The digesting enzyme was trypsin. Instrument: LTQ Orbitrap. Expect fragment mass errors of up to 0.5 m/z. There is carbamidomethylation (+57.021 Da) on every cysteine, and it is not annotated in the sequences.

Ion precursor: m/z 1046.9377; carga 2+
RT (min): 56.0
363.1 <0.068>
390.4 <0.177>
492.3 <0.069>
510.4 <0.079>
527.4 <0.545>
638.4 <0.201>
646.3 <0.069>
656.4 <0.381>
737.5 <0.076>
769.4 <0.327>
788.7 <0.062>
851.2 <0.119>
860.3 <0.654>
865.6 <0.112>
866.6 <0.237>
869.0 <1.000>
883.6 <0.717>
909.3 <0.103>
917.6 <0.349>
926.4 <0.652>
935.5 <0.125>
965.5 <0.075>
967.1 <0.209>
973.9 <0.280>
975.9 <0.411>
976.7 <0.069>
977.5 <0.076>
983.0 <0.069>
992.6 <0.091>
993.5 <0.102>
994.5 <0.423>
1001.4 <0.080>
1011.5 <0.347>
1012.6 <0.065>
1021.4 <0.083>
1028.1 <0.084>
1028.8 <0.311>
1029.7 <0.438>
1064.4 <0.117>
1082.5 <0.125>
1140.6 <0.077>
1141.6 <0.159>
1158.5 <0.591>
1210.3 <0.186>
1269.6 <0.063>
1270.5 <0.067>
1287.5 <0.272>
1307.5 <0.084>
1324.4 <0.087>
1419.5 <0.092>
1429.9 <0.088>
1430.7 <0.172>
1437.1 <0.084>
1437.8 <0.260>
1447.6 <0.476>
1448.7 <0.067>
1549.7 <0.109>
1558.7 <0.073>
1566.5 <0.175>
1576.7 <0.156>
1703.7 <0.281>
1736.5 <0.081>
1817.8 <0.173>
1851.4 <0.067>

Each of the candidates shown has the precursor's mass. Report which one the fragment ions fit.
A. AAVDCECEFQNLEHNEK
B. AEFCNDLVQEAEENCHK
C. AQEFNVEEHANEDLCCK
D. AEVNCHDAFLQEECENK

Option A, AAVDCECEFQNLEHNEK.

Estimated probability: 0.99
Explained peaks: {"y(3)": 390.4, "y(4)-NH3": 510.4, "y(4)": 527.4, "y(5)-H2O": 638.4, "b(6)": 646.3, "y(5)": 656.4, "y(6)": 769.4, "y(12)++": 788.7, "y(13)++": 869.0, "y(7)": 883.6, "b(15)++": 909.3, "y(14)++": 926.4, "b(8)": 935.5, "y(15)-H2O++": 967.1, "b(16)++": 973.9, "y(15)++": 975.9, "y(8)-H2O": 993.5, "y(8)-NH3": 994.5, "y(8)": 1011.5, "y(8) M+1": 1012.6, "b(9)-H2O": 1064.4, "b(9)": 1082.5, "y(9)-H2O": 1140.6, "y(9)-NH3": 1141.6, "y(9)": 1158.5, "b(10)": 1210.3, "y(10)-H2O": 1269.6, "y(10)-NH3": 1270.5, "y(10)": 1287.5, "b(11)-NH3": 1307.5, "b(11)": 1324.4, "b(12)-H2O": 1419.5, "y(11)-NH3": 1430.7, "b(12)": 1437.8, "y(11)": 1447.6, "y(11) M+1": 1448.7, "b(13)-NH3": 1549.7, "y(12)-H2O": 1558.7, "b(13)": 1566.5, "y(12)": 1576.7, "b(14)": 1703.7, "y(13)": 1736.5, "b(15)": 1817.8}